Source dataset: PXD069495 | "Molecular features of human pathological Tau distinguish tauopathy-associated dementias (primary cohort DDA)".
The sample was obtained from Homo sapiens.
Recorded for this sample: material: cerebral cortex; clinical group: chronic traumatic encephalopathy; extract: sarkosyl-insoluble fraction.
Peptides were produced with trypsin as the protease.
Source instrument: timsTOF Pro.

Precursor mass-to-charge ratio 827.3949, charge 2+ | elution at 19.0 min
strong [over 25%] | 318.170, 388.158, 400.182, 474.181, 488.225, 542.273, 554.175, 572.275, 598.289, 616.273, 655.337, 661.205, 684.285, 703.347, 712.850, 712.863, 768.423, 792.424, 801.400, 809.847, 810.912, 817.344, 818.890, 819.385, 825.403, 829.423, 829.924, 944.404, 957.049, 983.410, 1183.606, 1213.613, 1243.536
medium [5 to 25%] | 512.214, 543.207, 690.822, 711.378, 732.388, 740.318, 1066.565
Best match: TENENLNQIGHQEK, 0.90
Mods: none | Elemental formula: C67H108N22O27 | Precursor error: -0.1 ppm | Backbone bonds with an ion: 5 of 13 | From protein: Metabotropic glycine receptor (GPR158, Q5T848) | Residues: 1129-1142 | Organism: Homo sapiens | Stretches of unproven order: T1-N3, L6-Q8, G10-K14
Labelled peaks:
598.289,y5
711.378,y6 +I
1066.565,y9 +LNQ
655.337,y11++ +EN
474.181,b4
703.347,y12-H2O++
684.285,b6-NH3
818.890,prec-NH3++